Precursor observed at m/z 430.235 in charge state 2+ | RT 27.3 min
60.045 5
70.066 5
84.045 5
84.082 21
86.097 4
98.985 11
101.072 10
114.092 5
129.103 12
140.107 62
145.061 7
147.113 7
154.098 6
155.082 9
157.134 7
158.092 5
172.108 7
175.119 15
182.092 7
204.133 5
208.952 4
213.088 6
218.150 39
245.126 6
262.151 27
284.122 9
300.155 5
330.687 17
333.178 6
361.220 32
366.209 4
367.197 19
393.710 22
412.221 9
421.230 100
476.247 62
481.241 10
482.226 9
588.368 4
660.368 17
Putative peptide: QAK[Propionyl]DVSR [0.90]
Modifications: propionylation on K3
Intensity explained: 58%
Bonds covered: 6 of 6
Species: Homo sapiens
Order taken from the database: none
Assignments: 60.045 is imm. S, 84.045 is imm. Q-NH3, 101.072 is a(1), 158.092 is y(1)-NH3, 172.108 is a(2), 175.119 is y(1), 182.092 is b(2)-H2O, 245.126 is y(2)-NH3, 262.151 is y(2), 300.155 is internal K[Propionyl]D, 330.687 is y(5)++, 361.220 is y(3), 366.209 is y(6)++, 367.197 is b(3)-NH3, 421.230 is parent-H2O++, 476.247 is y(4), 481.241 is b(4)-H2O, 482.226 is b(4)-NH3, 660.368 is y(5)

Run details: Sample species: Homo sapiens. Sample details: strain: U2OS; material: cells (histone gel bands from total extract). The enzyme used for digestion was trypsin. Instrument: Q Exactive HF (fragmentation by HCD).